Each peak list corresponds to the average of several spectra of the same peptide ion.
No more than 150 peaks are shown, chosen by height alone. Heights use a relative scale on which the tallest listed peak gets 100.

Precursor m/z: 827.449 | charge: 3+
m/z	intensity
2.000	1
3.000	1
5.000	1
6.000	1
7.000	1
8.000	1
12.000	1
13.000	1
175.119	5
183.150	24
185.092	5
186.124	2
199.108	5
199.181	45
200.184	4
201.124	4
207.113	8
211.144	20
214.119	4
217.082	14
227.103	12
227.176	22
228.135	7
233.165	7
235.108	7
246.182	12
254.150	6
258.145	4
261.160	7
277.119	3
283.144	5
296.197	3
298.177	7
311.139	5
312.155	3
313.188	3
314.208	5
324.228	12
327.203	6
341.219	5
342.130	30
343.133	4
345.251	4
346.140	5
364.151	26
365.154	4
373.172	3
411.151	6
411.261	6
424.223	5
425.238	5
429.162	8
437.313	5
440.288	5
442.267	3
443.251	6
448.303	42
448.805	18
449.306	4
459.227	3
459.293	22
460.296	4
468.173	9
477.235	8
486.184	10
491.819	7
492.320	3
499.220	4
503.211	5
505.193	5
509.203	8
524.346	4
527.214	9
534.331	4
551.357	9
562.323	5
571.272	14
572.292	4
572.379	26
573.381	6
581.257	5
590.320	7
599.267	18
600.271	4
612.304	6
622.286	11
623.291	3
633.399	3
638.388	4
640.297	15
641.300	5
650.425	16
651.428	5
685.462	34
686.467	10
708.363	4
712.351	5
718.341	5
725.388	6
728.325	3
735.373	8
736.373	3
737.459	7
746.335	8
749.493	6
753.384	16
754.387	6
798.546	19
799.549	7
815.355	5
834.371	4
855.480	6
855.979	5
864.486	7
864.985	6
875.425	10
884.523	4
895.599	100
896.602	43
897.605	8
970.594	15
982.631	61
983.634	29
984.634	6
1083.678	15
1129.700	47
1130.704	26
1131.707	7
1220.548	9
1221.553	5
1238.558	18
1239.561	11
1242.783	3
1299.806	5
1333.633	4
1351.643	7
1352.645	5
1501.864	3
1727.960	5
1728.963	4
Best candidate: LISEFYPEDSGLFSPLLLNVVK
How sure: very high, 99%
Next best: none close
Molecular formula: C118H182N24O34 | Explained intensity: 84% | Cleavages seen: 17 of 21 | From protein: Mannose-6-phosphate isomerase (manA, P00946) | Residues: 219-240 | Protein's organism: Escherichia coli | Stretches of unproven order: P7-E8, D9-S10, V21-K22
Interpreted peaks:
- internal PL-CO, 183.15
- internal SP, 185.09
- internal NV-CO, 186.12
- internal PE-CO, 199.11
- a2, 199.18
- a2 iso1, 200.18
- internal IS, 201.12
- internal FS-CO, 207.11
- internal PL, 211.14
- internal NV, 214.12
- internal SE, 217.08
- internal PE, 227.10
- b2, 227.18
- internal LN, 228.14
- internal LF-CO, 233.17
- internal FS, 235.11
- y2, 246.18
- internal SGL, 258.15
- internal LF, 261.16
- internal EF, 277.12
- internal FY-CO, 283.14
- b3-H2O, 296.20
- internal SPL, 298.18
- internal FY, 311.14
- internal NVV, 313.19
- b3, 314.21
- internal PLL, 324.23
- internal LNV, 327.20
- internal LLN, 341.22
- internal PED, 342.13
- internal PED iso1, 343.13
- y3, 345.25
- internal SEF-H2O, 346.14
- internal SEF, 364.15
- internal SEF iso1, 365.15
- internal DSGL, 373.17
- internal SPLL, 411.26
- b4-H2O, 425.24
- internal PEDS, 429.16
- internal PLLL, 437.31
- internal LLNV, 440.29
- y4-NH3, 442.27
- b4, 443.25
- y8++, 448.30
- y8++ iso1, 448.81
- y8++ iso2, 449.31
- y4, 459.29
- y4 iso1, 460.30
- internal ISEF, 477.24
- internal PEDSG, 486.18
- y9++, 491.82
- y9++ iso1, 492.32
- internal YPED, 505.19
- internal SEFY, 527.21
- internal PLLLN, 551.36
- a5, 562.32
- y5, 572.38
- y5 iso1, 573.38
- b5, 590.32
- internal PEDSGL, 599.27
- internal PEDSGL iso1, 600.27
- internal PLLLNV, 650.43
- internal PLLLNV iso1, 651.43
- y6, 685.46
- y6 iso1, 686.47
- a6, 725.39
- b6-H2O, 735.37
- b6-H2O iso1, 736.37
- b6, 753.38
- b6 iso1, 754.39
- y7, 798.55
- y7 iso1, 799.55
- y16-H2O++, 855.48
- y16-H2O++ iso1, 855.98
- y16++, 864.49
- y16++ iso1, 864.99
- y8, 895.60
- y8 iso1, 896.60
- y8 iso2, 897.61
- y9, 982.63
- y9 iso1, 983.63
- y9 iso2, 984.63
- y10, 1129.70
- y10 iso1, 1130.70
- y10 iso2, 1131.71
- b11-H2O, 1220.55
- b11-H2O iso1, 1221.55
- b11, 1238.56
- b11 iso1, 1239.56
- y11, 1242.78
- y12, 1299.81
- b12-H2O, 1333.63
- b12, 1351.64
- b12 iso1, 1352.65
- y14, 1501.86
- y16, 1727.96
- y16 iso1, 1728.96

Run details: Sample organism: Escherichia coli. MS2 fragmentation method: HCD.